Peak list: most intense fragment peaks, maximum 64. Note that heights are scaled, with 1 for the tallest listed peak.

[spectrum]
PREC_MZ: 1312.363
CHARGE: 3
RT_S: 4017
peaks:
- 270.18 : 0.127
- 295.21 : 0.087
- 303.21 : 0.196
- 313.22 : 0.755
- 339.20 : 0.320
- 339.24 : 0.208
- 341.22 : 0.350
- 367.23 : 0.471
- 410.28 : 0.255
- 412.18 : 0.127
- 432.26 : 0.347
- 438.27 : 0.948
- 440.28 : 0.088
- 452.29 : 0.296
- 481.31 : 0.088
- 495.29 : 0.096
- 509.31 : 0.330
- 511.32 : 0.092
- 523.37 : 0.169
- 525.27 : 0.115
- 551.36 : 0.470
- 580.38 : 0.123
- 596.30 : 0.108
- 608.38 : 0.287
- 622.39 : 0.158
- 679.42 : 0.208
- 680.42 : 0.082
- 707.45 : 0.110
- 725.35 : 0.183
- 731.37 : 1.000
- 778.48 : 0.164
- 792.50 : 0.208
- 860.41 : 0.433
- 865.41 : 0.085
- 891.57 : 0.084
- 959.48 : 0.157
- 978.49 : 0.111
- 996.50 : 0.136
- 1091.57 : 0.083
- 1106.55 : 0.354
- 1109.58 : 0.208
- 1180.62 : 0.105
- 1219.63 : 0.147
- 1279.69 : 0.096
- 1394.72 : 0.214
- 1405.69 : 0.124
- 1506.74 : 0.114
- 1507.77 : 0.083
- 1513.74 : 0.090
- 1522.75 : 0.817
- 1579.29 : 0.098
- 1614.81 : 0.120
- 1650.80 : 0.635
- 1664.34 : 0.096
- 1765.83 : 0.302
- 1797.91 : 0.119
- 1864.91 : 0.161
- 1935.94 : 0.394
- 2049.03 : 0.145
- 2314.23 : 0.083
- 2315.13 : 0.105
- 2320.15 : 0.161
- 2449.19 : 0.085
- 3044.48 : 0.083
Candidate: ALGVPAVVALPGAGEIAEGTLIAVDGSTGEIFVEPSDEKR
Match probability: 99%
Intensity explained: 74% | Species: Streptomyces peucetius | Residues the ladder does not order: A1-V4, P11-A17, G19-L21, G26-S27, G29-E30, P35-D37, K39-R40
Peak assignments:
* 303.21 = y2
* 432.26 = y3
* 731.37 = y6
* 860.41 = y7
* 959.48 = y8
* 1106.55 = y9
* 1219.63 = y10
* 1405.69 = y12
* 1506.74 = y13
* 1650.80 = y15
* 1765.83 = y16
* 1864.91 = y17
* 1935.94 = y18
* 2049.03 = y19
* 2320.15 = y22
* 2449.19 = y23
* 1522.75 = y30 2+
* 1579.29 = y31 2+
* 1614.81 = y32 2+
* 1664.34 = y33 2+
* 341.22 = b4
* 438.27 = b5
* 509.31 = b6
* 608.38 = b7
* 707.45 = b8
* 778.48 = b9
* 891.57 = b10
* 1513.74 = y30-H2O 2+
* 313.22 = a4
* 481.31 = a6
* 580.38 = a7
* 270.18 = internal LGV
* 339.20 = internal ALPG
* 367.23 = internal LGVP
* 412.18 = internal PGAGE
* 525.27 = internal PGAGEI
* 551.36 = internal PAVVAL

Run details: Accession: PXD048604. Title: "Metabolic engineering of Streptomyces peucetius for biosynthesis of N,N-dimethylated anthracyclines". organism=Streptomyces peucetius subsp. caesius. enzyme=trypsin. The instrument was Q Exactive HF, and the fragmentation method was HCD.